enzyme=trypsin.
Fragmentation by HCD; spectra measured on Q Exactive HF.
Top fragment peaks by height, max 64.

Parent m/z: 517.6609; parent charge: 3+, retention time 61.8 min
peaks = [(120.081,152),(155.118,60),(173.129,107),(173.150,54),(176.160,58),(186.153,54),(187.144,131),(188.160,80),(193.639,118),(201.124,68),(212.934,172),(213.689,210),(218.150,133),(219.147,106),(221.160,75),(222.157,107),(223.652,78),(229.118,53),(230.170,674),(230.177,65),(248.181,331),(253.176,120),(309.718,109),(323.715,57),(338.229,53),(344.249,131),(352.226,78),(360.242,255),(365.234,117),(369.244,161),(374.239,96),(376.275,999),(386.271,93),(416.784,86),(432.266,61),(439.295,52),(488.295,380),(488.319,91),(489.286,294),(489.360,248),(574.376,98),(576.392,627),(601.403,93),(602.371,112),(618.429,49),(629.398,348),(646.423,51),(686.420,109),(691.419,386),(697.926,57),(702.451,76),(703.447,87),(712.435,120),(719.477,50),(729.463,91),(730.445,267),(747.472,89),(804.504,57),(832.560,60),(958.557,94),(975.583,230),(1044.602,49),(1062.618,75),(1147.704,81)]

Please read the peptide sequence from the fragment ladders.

The precursor, m/z 517.6609 with charge state 3+, has neutral mass 1549.961 Da.

y ladder as read from the C-terminus, with water plus a proton (19.018) as the base:
y1 376.275: +357.257 = K(+229.16)
y2 489.360: +113.085 = L/I
y3 576.392: +87.032 = S
y4 691.419: +115.027 = D
y5 804.504: +113.085 = L/I
From the final y ion to the whole peptide (MH+): 746.46 = a gap consistent with C(+57.02) + K(+229.16), after taking off the terminal +229.16

The b series is read from the N-terminus and starts from a proton (1.007):
b1 386.271: +385.264 = R with the terminal +229.16
b3 646.423: +260.152 = a gap consistent with F + L/I
b4 747.472: +101.049 = T
b6 975.583: +228.111 = a gap consistent with D + L/I, or E + V, or M + P
b7 1062.618: +87.035 = S
Last b -> MH+ - H2O (whole peptide): 470.34 = a gap consistent with K(+229.16) + L/I

So far the sequence reads [TMT6plex]-R<gap 260.152>TLDSLK[TMT6plex], with masses in place of the unread parts. Leu and Ile weigh the same, so both are written L.

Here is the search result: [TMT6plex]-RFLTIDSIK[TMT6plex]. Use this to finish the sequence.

FL weighs 260.152, for the gap of 260.152.
Total: 1549.960 Da calculated, 1549.961 Da from the precursor.

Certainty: confident
Interpreted peaks: 120.081 -> F immonium; 173.129 -> internal-SI-CO; 193.639 -> b1++; 201.124 -> internal-SI; 229.118 -> internal-ID; 230.170 -> whole tag; 323.715 -> b3++; 365.234 -> b4-H2O++; 374.239 -> b4++; 376.275 -> y1; 386.271 -> b1; 488.295 -> b6++; 489.360 -> y2; 576.392 -> y3; 618.429 -> a3; 629.398 -> b3-NH3; 646.423 -> b3; 691.419 -> y4; 719.477 -> a4; 729.463 -> b4-H2O; 730.445 -> b4-NH3; 747.472 -> b4; 804.504 -> y5; 958.557 -> b6-NH3; 975.583 -> b6; 1044.602 -> b7-H2O; 1062.618 -> b7